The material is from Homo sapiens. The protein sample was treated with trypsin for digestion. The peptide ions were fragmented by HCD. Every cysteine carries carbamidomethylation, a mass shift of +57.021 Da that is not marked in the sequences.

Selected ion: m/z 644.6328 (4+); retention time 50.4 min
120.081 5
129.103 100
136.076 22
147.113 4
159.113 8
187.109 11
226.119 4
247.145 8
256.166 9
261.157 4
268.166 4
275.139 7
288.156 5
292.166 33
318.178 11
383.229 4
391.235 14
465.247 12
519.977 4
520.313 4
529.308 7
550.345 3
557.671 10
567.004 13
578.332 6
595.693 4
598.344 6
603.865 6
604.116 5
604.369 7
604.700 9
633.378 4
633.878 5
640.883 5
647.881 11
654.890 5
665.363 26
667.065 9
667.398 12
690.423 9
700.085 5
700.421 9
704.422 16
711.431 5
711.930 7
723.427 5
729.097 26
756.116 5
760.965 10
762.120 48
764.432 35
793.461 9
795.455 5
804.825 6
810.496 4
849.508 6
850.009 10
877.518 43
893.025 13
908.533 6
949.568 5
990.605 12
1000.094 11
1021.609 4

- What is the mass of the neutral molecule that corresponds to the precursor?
  Neutral mass = 4 × (m/z − 1.00728) = 2574.502 Da.

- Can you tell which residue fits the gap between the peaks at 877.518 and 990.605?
  For a gap of 113.087, the match is leucine or isoleucine (L/I), with residue mass 113.084.

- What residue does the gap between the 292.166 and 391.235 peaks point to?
  Subtraction gives 99.069, which matches the residue mass of valine (V) (99.068).

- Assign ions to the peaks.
  120.081 [immonium F], 129.103 [y1-H2O], 136.076 [immonium Y], 147.113 [y1], 159.113 [internal VS-CO], 187.109 [internal VS], 261.157 [y2], 275.139 [b2-NH3], 288.156 [internal SVT], 292.166 [b2], 318.178 [y3], 391.235 [b3], 465.247 [y4], 529.308 [b15+++], 567.004 [b16+++], 578.332 [y5], 603.865 [y23++++], 604.116 [y23++++ isotope], 604.369 [y23++++ 2nd isotope], 604.700 [b17+++], 633.378 [y18+++], 665.363 [y6], 667.065 [y19+++], 667.398 [y19+++ isotope], 700.085 [y20+++], 700.421 [y20+++ isotope], 704.422 [b20+++], 729.097 [y21+++], 762.120 [y22+++], 764.432 [y7], 793.461 [b15++], 804.825 [y23+++], 849.508 [y16++], 850.009 [b16++], 877.518 [y8], 893.025 [y17++], 949.568 [y18++], 990.605 [y9], 1000.094 [y19++]

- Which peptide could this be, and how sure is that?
  YKVSVTLSGKKVTGHILVSLFGNK (prob. 0.99)